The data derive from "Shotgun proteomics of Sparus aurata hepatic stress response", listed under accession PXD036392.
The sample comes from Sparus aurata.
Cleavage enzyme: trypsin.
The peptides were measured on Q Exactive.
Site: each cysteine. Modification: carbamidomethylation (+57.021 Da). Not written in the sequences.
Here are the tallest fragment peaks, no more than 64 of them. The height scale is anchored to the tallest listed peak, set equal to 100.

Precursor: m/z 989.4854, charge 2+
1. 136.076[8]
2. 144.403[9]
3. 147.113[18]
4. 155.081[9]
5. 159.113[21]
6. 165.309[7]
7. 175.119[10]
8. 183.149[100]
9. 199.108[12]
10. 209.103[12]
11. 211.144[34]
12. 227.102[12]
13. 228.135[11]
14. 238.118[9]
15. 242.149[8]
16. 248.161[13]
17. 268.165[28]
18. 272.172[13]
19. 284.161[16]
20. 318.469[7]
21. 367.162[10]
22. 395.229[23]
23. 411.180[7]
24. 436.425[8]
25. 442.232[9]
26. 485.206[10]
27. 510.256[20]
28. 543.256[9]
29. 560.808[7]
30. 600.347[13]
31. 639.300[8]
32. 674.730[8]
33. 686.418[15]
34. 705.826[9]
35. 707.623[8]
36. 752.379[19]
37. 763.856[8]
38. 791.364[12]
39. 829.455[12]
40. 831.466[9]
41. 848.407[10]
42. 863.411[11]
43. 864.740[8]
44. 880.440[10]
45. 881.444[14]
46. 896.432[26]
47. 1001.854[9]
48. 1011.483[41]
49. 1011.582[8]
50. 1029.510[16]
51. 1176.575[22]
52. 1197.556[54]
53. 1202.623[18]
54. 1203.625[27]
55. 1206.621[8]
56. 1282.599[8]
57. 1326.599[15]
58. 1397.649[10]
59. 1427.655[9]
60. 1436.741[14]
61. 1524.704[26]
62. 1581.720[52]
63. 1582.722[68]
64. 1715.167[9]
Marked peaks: y(13) isotope 1582.72, y(9) 1197.56, y(13) 1581.72, y(8) 1011.48, int. PIG 268.17, y(15)++ 896.43, y(12) 1524.70, y(3) 395.23, a(2) 159.11, y(4) 510.26, y(6) 752.38, y(1) 147.11, b(3) 284.16, y(10) 1326.60, y(2) 248.16, y(13)++ 791.36, y(7)-NH3 863.41, y(7) 880.44, y(11) 1427.66, y(5) 639.30
Top candidate: SVPIGPTEWMQLEDFTK, probability 0.99
Calculated monoisotopic mass: 1976.9554 Da | Precursor mass error: +0.4 ppm | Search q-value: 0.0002 | Protein: Retinol dehydrogenase 1 (rdh1, A0A671YT31) | Position in protein: 136-152 | Taxon: Sparus aurata | Precursor neutral mass: 1976.956 Da | Order not shown by the fragments: S1-V2